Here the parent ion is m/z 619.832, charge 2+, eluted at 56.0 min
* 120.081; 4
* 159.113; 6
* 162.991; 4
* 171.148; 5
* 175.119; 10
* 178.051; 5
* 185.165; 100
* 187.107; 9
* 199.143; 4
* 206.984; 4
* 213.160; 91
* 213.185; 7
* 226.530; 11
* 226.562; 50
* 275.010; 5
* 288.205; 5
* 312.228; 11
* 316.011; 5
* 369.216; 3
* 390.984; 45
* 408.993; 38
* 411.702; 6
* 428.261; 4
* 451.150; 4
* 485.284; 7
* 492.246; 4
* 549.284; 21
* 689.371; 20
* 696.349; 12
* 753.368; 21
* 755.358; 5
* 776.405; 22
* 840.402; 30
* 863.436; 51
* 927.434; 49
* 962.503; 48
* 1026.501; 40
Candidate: LVVSSGFGGM(+15.99)LR
Posterior probability: 0.99
Mods: oxidation on M10
Share of listed intensity explained: 75%
Bonds covered: 8 of 11
Residues whose order the peaks leave open: L1-V2, G8-M10
Explained peaks:
* 120.081; 4 [imm. F]
* 159.113; 6 [int. VS-CO]
* 162.991; 4 [?]
* 171.148; 5 [int. VV-CO]
* 175.119; 10 [y1+]
* 178.051; 5 [?]
* 185.165; 100 [a2+]
* 187.107; 9 [int. VS]
* 199.143; 4 [int. VV]
* 206.984; 4 [?]
* 213.160; 91 [b2+]
* 213.185; 7 [?]
* 226.530; 11 [?]
* 226.562; 50 [?]
* 275.010; 5 [?]
* 288.205; 5 [y2+]
* 312.228; 11 [b3+]
* 316.011; 5 [?]
* 369.216; 3 [?]
* 390.984; 45 [?]
* 408.993; 38 [?]
* 411.702; 6 [y8-H2O++]
* 428.261; 4 [y4-CH4SO+]
* 451.150; 4 [?]
* 485.284; 7 [y5-CH4SO+]
* 492.246; 4 [?]
* 549.284; 21 [y5+]
* 689.371; 20 [y7-CH4SO+]
* 696.349; 12 [y6+]
* 753.368; 21 [y7+]
* 755.358; 5 [?]
* 776.405; 22 [y8-CH4SO+]
* 840.402; 30 [y8+]
* 863.436; 51 [y9-CH4SO+]
* 927.434; 49 [y9+]
* 962.503; 48 [y10-CH4SO+]
* 1026.501; 40 [y10+]

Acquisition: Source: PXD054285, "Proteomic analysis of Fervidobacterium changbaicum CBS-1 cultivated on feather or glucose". Species: Fervidobacterium changbaicum. Digestion: trypsin. The experiment used Orbitrap Exploris 480 as its mass spectrometer.